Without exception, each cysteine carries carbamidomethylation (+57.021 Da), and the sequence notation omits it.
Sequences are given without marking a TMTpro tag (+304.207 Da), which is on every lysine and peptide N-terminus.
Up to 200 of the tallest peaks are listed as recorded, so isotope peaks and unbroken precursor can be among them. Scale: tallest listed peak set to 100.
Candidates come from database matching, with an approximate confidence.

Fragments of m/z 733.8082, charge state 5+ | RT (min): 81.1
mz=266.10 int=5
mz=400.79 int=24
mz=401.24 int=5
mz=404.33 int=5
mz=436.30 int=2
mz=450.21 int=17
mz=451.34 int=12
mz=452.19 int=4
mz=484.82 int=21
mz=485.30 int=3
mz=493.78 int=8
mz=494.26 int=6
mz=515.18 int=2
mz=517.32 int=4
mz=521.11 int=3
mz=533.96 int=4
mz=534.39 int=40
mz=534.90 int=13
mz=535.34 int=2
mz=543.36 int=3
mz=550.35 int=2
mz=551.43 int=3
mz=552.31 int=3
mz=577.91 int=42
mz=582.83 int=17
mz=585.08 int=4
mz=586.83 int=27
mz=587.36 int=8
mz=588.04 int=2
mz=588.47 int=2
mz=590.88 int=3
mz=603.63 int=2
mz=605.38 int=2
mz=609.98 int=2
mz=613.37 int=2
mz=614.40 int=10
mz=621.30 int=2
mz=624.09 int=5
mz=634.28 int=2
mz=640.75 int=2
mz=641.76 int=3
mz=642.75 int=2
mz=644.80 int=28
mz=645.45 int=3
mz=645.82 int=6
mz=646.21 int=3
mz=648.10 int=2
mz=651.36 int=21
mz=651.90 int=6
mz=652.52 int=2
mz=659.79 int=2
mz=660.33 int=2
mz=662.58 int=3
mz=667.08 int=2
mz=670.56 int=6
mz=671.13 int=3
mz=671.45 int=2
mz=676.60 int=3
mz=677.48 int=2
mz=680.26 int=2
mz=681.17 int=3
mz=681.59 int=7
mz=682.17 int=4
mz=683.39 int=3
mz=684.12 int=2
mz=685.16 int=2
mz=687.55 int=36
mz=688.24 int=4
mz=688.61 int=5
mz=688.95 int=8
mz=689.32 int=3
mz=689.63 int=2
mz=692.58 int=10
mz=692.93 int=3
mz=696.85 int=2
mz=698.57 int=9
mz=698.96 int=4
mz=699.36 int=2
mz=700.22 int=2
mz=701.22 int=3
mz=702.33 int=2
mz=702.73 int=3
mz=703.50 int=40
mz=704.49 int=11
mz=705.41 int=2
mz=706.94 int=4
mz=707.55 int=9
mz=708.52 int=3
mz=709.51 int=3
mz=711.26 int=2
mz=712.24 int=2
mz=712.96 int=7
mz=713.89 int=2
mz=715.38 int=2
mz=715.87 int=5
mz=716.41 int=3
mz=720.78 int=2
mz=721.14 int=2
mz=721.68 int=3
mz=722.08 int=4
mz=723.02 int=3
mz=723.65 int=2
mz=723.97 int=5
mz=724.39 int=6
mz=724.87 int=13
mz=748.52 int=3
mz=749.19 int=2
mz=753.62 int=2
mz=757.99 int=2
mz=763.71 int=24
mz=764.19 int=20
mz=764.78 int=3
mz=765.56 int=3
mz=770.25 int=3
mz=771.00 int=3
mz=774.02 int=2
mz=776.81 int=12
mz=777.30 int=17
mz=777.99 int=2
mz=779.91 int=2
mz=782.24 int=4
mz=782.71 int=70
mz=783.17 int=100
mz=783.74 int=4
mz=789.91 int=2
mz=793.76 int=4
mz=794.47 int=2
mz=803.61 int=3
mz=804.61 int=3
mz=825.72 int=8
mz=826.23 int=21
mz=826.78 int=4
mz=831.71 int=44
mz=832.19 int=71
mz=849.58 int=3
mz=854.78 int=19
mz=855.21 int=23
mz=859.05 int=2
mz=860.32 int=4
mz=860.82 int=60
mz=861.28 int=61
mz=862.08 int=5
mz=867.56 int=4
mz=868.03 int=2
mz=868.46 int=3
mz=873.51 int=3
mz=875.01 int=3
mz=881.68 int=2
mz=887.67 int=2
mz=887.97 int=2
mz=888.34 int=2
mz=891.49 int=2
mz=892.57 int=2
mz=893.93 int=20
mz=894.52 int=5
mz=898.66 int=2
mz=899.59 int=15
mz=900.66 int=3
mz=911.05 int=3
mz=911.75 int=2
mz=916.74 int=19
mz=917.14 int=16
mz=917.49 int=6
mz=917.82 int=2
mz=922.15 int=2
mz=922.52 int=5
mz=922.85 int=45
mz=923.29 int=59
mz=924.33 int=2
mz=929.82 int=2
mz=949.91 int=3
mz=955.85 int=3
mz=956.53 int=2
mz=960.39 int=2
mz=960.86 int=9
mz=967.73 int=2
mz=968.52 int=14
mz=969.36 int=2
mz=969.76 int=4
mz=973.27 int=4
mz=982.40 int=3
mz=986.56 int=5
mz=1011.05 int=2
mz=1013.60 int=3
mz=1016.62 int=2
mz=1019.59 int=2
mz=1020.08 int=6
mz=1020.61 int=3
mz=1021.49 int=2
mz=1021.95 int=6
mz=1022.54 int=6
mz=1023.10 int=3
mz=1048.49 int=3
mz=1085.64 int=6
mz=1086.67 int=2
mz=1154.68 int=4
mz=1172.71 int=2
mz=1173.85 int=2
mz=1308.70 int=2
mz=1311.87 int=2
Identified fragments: 552.31 is y2 | 651.36 is y3 | 748.52 is y4 | 687.55 is y12^3 | 783.17 is y15^3 | 832.19 is y16^3 | 861.28 is y17^3 | 893.93 is y18^3 | 923.29 is y19^3 | 404.33 is b1 | 517.32 is b2 | 703.50 is b4 | 400.79 is b5^2 | 899.59 is b6 | 986.56 is b7 | 1172.71 is b9 | 586.83 is b9^2 | 960.86 is b15^2 | 968.52 is b7-H2O | 704.49 is b4+i | 900.66 is b6+i | 969.36 is b7-H2O+i | 1173.85 is b9+i
Assignment: VIADPVSVSFGTQQWPHTDDKPVTK
Certainty: 0.99
Calculated monoisotopic mass: 3664.0082 Da; Precursor error: -1.0 ppm; Matched intensity: 33%; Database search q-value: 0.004; Specificity: one end was not made by the enzyme; Order taken from the database: A3-D4, G11-Q13, Q14-W15, P16-K21, T24-K25

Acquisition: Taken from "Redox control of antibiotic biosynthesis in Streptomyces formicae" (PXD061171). The sample material stems from Streptomyces formicae. The sample: material: whole-cell biomass; medium: SFM agar; time: 5 days growth. Proteins were digested with trypsin. Instrument = Orbitrap Eclipse; fragmentation = CID. Expect fragment mass errors of up to 0.5 m/z.